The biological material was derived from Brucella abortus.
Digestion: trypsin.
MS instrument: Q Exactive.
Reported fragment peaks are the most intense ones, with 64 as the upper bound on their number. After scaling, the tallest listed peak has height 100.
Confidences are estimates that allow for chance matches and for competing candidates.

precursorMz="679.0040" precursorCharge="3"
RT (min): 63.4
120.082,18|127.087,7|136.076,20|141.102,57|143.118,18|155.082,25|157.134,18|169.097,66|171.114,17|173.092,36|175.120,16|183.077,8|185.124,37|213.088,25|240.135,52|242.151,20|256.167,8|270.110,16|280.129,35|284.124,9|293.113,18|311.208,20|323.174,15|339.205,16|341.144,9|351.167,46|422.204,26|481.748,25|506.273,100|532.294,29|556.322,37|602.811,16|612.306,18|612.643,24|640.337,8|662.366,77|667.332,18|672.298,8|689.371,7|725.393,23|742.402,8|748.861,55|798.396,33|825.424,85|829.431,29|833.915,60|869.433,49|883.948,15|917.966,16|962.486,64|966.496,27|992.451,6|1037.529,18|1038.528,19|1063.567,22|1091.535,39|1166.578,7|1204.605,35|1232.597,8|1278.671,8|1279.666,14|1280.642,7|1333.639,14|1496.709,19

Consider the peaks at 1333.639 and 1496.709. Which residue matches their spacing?
The observed gap, 163.070, agrees with the residue mass of tyrosine (Y), 163.063.

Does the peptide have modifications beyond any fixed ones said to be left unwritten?
Nope.

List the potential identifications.
1. EAPAAVYELEHYGVPFSR - high

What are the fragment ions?
506.273 is y4, 825.424 is y7, 662.366 is y6, 169.097 is internal AP, 962.486 is y8, 833.915 is y14++, 141.102 is internal AP-CO, 748.861 is y12++, 240.135 is internal APA, 869.433 is y15++, 351.167 is b4-H2O, 1091.535 is y9, 173.092 is a2, 280.129 is b3-H2O, 1204.605 is y10, 798.396 is y13++, 422.204 is b5-H2O, 481.748 is y8++, 612.643 is y16+++ isotope, 136.076 is immonium Y, 242.151 is internal AAV, 1496.709 is y12, 612.306 is y16+++, 293.113 is internal YE, 120.082 is immonium F, 667.332 is y11++, 175.120 is y1, 339.205 is internal PAAV, 602.811 is y10++, 917.966 is y16++, 323.174 is y6-NH3++, 1333.639 is y11, 183.077 is b2-H2O
Another precursor seems to contribute: IGPDAMAVLQAHSWPGNLR [z=3] - 171.114 is b2, 556.322 is y5, 742.402 is y6, 829.431 is y7, 966.496 is y8, 1037.529 is y9, 1278.671 is y11